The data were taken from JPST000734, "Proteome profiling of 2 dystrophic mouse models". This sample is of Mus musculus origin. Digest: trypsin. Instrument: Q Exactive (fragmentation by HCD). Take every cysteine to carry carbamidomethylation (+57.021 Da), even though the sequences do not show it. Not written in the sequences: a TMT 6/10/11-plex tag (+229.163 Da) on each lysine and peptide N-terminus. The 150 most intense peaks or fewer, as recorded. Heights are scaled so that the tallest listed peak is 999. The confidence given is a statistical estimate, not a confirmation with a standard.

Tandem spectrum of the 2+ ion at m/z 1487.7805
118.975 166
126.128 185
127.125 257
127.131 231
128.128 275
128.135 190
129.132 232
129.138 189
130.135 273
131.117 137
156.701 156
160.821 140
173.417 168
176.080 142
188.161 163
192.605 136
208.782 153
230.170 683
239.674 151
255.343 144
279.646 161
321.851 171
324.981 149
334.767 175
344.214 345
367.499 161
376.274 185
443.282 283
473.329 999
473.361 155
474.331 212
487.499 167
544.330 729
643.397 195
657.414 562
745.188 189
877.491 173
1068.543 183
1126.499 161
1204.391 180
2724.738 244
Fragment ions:
- 376.27: y1 +K
- 473.33: y2 +P
- 657.41: y4 +PS
- 877.49: y6 +GY
- 344.21: b1 +N
- 443.28: b2 +V
- 544.33: b3 +T
- 643.40: b4 +V
- 230.17: whole tag
- 126.13: reporter ion
- 127.13: reporter ion
- 127.13: reporter ion
- 128.13: reporter ion
- 128.14: reporter ion
- 129.13: reporter ion
- 129.14: reporter ion
- 130.14: reporter ion
- 474.33: y2 13C
Best candidate: NVTVIEGESVTLECHISGYPSPK
ID confidence: probable, 90%
Not ruled out: none in contention
Modified residues: only the fixed ones
Molecular formula: C125[13C]8H214N30[15N]2O42S
Error: -2.0 ppm
Intensity explained: 62%
Cleavages seen: 8 of 22
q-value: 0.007
From protein: Titin (Ttn, A2ASS6)
Position in protein: 954-976
Protein's organism: Mus musculus